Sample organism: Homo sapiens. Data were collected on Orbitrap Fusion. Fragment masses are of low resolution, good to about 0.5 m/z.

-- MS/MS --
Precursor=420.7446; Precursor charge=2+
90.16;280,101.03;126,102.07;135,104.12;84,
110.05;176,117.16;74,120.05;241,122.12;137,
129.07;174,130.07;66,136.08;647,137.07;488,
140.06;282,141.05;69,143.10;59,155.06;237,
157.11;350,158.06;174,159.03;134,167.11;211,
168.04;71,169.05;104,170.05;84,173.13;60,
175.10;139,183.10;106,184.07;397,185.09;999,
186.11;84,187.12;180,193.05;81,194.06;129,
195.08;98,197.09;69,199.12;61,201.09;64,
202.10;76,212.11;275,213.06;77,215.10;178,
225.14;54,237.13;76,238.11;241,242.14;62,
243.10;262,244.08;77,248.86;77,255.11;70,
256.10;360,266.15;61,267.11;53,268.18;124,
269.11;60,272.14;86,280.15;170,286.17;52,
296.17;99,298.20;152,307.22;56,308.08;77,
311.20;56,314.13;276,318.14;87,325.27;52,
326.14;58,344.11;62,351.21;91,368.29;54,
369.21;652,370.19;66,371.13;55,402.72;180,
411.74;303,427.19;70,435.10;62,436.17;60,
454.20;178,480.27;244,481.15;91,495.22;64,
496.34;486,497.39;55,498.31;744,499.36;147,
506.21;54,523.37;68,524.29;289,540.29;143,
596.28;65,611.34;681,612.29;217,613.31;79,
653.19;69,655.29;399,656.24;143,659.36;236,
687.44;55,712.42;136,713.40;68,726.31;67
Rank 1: QTLELAR[Label:13C(6)15N(4)], probability 75%; else QTLEIAR[Label:13C(6)15N(4)], probability 25%
These differ only by I and L, which have the same mass.
Labelled peaks (first sequence): 185.09 y(1) +R[Label:13C(6)15N(4)], 256.10 y(2) +A, 369.21 y(3) +L, 498.31 y(4) +E, 611.34 y(5) +L, 712.42 y(6) +T, 167.11 y(1)-H2O, 238.11 y(2)-H2O, 351.21 y(3)-H2O, 480.27 y(4)-H2O, 212.11 b(2)-H2O, 326.14 b(3)-NH3, 454.20 b(4)-H2O, 101.03 a(1), 202.10 a(2), 411.74 precursor-H2O++, 370.19 y(3) iso1, 481.15 y(4)-H2O iso1, 499.36 y(4) iso1, 612.29 y(5) iso1, 713.40 y(6) iso1